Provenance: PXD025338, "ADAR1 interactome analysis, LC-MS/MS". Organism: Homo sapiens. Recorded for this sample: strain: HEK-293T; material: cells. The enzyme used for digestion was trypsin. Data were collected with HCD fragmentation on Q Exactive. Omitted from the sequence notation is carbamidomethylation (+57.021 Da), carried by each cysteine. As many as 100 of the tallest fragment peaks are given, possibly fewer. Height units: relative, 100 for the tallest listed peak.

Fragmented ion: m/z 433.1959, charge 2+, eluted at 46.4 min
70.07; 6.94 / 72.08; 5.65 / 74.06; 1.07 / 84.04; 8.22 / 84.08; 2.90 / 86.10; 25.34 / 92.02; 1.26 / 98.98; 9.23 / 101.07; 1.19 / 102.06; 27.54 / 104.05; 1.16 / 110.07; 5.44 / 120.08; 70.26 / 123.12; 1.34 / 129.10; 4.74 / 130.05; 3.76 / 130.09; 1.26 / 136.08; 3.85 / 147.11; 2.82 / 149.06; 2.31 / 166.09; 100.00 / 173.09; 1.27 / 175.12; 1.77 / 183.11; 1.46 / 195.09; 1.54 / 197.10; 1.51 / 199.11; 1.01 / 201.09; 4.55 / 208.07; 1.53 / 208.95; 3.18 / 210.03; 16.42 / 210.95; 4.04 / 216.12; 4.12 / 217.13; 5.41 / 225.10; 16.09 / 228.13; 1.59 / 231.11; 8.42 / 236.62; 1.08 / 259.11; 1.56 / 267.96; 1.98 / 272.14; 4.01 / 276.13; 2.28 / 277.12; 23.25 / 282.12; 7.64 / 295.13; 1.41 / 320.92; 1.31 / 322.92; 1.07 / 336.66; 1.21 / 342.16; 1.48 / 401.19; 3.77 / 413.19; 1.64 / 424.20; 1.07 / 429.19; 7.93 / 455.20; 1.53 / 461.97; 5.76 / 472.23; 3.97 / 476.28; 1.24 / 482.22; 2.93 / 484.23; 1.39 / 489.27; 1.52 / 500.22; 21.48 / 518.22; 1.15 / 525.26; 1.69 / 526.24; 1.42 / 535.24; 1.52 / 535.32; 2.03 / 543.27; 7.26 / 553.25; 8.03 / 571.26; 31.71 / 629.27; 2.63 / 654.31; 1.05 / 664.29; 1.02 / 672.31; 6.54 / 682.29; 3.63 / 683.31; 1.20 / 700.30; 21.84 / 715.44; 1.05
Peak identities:
- y(1), 166.09
- y(2), 295.13
- b(2), 225.10
- b(3), 282.12
- b(4), 429.19
- b(5), 500.22
- b(6), 571.26
- b(7), 700.30
- y(2)-H2O, 277.12
- b(5)-H2O, 482.22
- b(6)-H2O, 553.25
- b(7)-H2O, 682.29
- a(2), 197.10
- a(4), 401.19
- a(5), 472.23
- a(6), 543.27
- a(7), 672.31
- internal-AE-CO, 173.09
- internal-HG, 195.09
- internal-AE, 201.09
- internal-GFA, 276.13
- internal-HGF, 342.16
- internal-HGFA, 413.19
- immonium E-H2O, 84.04
- immonium E, 102.06
- immonium H, 110.07
- immonium F, 120.08
Peptide call: SHGFAAEF
Estimated confidence: 99%
Mods: none | Molecular formula: C40H52N10O12 | Error: +0.7 ppm | Backbone bonds with an ion: 6 of 7 | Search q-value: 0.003 | Organism: Homo sapiens | Observed mass: 864.377 Da | Peptide ends: one end was not made by the enzyme | Residues the ladder does not order: S1-H2